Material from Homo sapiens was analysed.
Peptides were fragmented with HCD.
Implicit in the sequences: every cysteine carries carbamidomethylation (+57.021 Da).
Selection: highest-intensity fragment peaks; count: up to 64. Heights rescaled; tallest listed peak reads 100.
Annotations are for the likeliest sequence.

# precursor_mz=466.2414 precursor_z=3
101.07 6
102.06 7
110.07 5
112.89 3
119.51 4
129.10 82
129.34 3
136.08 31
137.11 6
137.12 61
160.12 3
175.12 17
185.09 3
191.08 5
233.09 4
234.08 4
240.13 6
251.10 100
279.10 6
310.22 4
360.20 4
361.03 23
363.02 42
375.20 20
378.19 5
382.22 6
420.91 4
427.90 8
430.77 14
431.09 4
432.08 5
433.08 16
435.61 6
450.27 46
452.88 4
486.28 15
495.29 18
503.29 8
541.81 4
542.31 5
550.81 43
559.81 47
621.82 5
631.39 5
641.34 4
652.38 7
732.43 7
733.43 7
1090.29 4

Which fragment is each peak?
175.12 is y1, 375.20 is y3, 503.29 is y4, 631.39 is y5, 732.43 is y6, 430.77 is y7(2+), 495.29 is y8(2+), 559.81 is y9(2+), 641.34 is y10(2+), 427.90 is y10(3+), 279.10 is b2, 486.28 is y8-18(2+), 550.81 is y9-18(2+), 251.10 is a2, 102.06 is immonium E, 136.08 is immonium Y

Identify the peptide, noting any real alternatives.
DYEEKTKKAER - 0.99